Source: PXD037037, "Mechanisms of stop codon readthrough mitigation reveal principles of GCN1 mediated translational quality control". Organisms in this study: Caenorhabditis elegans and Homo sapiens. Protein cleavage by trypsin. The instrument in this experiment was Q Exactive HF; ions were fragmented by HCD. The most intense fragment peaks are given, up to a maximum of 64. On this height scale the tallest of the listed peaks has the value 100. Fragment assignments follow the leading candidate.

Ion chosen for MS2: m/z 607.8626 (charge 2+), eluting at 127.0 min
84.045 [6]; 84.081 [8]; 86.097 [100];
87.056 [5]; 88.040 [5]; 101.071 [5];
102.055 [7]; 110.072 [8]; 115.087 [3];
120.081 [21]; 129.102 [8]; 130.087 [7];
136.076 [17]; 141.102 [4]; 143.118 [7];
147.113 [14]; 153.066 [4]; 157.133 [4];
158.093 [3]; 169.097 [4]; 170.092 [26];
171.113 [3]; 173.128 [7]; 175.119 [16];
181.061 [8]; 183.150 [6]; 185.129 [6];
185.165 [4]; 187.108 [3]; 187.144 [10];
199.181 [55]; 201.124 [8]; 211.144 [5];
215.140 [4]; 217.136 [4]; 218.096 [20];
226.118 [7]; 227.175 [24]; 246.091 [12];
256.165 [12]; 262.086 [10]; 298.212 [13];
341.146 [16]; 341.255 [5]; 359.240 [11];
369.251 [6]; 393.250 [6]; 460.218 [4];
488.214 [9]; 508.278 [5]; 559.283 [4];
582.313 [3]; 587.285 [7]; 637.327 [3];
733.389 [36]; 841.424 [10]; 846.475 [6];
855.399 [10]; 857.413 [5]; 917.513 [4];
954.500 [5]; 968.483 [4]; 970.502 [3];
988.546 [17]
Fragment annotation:
- imm Q-NH3, 84.045
- imm K-NH3, 84.081
- imm L/I, 86.097
- imm D, 88.040
- imm Q, 101.071
- imm F, 120.081
- y_1-H2O+, 129.102
- y_1-NH3+, 130.087
- y_1+, 147.113
- internal IA-CO, 157.133
- internal LP-CO, 183.150
- internal IA, 185.129
- a_2+, 199.181
- internal LP, 211.144
- internal PQ, 226.118
- b_2+, 227.175
- internal IAA, 256.165
- b_3+, 298.212
- internal PQD, 341.146
- a_4+, 341.255
- b_4+, 369.251
- y_3+, 393.250
- internal PQDF, 488.214
- y_4+, 508.278
- internal PQDFV, 587.285
- y_6+, 733.389
- y_7+, 846.475
- y_8+, 917.513
- y_9+, 988.546
Possible sequences:
  IIAALPQDFVK (secure)
Elemental formula: C58H95N13O15
Calculated mass: 1213.7071 Da
Error: +3.0 ppm
Cleavages seen: 7 of 10
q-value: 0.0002
Source protein: Nuclear cap-binding protein subunit 1 (ncbp-1, O01763)
Protein's organism: Caenorhabditis elegans
Precursor neutral mass: 1213.711 Da
Apparently also in the isolation window: NM[Oxidation]IGFYDLAR (2+), giving y_1+ 175.119, b_2+ 262.086, y_3+ 359.240, y_5+ 637.327, y_7+ 841.424, y_8+ 954.500